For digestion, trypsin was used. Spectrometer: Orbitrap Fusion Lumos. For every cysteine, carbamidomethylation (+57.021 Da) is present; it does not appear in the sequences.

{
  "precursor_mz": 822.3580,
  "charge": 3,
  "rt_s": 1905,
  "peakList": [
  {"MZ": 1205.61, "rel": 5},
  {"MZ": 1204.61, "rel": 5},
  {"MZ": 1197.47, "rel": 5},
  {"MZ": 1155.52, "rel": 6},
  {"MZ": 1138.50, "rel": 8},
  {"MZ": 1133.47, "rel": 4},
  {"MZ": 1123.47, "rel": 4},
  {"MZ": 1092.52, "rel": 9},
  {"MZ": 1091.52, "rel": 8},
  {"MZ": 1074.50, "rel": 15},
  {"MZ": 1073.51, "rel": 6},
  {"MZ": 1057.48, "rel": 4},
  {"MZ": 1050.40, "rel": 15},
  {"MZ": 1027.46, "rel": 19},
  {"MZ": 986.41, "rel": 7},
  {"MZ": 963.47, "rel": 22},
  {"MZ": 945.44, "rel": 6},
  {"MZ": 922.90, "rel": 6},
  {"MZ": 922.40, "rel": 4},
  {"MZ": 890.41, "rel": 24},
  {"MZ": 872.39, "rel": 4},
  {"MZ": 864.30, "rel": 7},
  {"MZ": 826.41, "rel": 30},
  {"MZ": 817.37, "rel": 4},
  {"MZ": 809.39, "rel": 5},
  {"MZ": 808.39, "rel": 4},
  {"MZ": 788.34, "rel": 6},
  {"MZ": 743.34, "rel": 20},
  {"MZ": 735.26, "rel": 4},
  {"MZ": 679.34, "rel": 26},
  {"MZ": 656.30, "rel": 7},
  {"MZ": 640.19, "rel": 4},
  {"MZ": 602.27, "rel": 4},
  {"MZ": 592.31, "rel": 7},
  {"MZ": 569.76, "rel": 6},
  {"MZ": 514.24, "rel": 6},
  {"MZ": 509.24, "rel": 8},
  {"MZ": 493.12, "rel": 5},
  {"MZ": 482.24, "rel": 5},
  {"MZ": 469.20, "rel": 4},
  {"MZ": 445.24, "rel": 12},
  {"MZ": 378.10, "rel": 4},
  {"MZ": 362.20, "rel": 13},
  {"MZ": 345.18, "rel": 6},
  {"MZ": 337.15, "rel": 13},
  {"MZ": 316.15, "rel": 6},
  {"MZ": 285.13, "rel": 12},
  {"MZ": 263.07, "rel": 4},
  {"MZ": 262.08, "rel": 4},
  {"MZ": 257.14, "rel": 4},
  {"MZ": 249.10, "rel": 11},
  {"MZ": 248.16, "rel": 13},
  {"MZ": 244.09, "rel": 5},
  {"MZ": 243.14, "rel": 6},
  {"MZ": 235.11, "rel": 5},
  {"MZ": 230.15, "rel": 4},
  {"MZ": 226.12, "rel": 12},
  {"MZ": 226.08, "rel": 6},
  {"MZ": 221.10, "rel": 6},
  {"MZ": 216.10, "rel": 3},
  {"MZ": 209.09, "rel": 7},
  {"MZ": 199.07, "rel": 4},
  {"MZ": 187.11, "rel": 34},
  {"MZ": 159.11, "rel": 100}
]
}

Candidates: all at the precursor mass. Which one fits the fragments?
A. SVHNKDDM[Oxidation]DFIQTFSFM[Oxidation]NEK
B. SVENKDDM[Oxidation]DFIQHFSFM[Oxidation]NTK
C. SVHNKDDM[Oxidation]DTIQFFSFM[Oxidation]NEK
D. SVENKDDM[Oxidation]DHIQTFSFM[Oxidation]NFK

B

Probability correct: 99%
Fragment annotation: 159.11 -> a2, 187.11 -> b2, 216.10 -> NT internal, 226.08 -> EN-H2O internal, 230.15 -> y2-H2O, 235.11 -> FS internal, 243.14 -> NK internal, 244.09 -> EN internal, 248.16 -> y2, 257.14 -> HF-CO internal, 262.08 -> M[Oxidation]N internal, 263.07 -> DM[Oxidation] internal, 285.13 -> HF internal, 316.15 -> b3, 345.18 -> y3-NH3, 362.20 -> y3, 378.10 -> DDM[Oxidation] internal, 445.24 -> y4-CH4SO, 482.24 -> y8-CH4SO^2, 493.12 -> DDM[Oxidation]D internal, 509.24 -> y4, 514.24 -> y8^2, 569.76 -> y9-NH3^2, 592.31 -> y5-CH4SO, 656.30 -> y5, 679.34 -> y6-CH4SO, 743.34 -> y6, 788.34 -> b7, 826.41 -> y7-CH4SO, 872.39 -> y7-H2O, 890.41 -> y7, 963.47 -> y8-CH4SO, 1027.46 -> y8, 1050.40 -> b9, 1091.52 -> y9-CH4SO, 1092.52 -> y9-CH4SO isotope, 1133.47 -> b10-CH4SO, 1138.50 -> y9-NH3, 1155.52 -> y9, 1197.47 -> b10, 1204.61 -> y10-CH4SO, 1205.61 -> y10-CH4SO isotope